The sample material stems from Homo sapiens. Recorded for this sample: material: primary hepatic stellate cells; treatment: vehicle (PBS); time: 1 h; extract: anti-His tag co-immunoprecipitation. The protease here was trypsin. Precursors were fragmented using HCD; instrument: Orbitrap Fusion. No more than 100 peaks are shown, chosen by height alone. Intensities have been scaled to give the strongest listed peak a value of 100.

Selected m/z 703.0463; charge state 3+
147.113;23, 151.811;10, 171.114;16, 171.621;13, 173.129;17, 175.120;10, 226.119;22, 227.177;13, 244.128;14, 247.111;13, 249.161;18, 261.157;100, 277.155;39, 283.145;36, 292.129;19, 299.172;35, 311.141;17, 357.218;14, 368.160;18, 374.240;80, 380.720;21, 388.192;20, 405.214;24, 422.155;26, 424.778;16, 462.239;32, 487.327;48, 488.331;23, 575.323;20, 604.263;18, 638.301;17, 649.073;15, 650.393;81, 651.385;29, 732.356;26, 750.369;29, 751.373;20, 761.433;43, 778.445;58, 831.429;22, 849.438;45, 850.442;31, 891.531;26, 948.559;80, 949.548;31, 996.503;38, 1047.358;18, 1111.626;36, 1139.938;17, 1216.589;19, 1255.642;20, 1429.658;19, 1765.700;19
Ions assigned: 147.113 = y1 +K; 261.157 = y2 +N; 374.240 = y3 +L; 487.327 = y4 +I; 650.393 = y5 +Y; 778.445 = y6 +Q; 891.531 = y7 +L; 948.559 = y8 +G; 1111.626 = y9 +Y; 750.369 = b6; 849.438 = b7 +V; 996.503 = b8 +F; 1216.589 = b10 +YG; 244.128 = y2-NH3; 357.218 = y3-NH3; 732.356 = b6-H2O; 831.429 = b7-H2O; 171.114 = int GL; 227.177 = int IL; 249.161 = int YI-CO; 277.155 = int YI; 283.145 = int FY-CO; 292.129 = int QY; 299.172 = int GLQ; 311.141 = int FY; 368.160 = int FYG; 405.214 = int LQY; 422.155 = int YEE; 462.239 = int YGLQ; 488.331 = y4 iso1; 751.373 = b6 iso1; 850.442 = b7 iso1
What it could be:
  VKYEETVFYGLQYILNK (99%)
Calculated monoisotopic mass: 2106.1037 Da
Share of listed intensity explained: 73%
Cleavages seen: 11 of 16
Source protein: Nicotinamide phosphoribosyltransferase (NAMPT, P43490)
Residues: 52-68
Organism: Homo sapiens
Observed mass: 2106.117 Da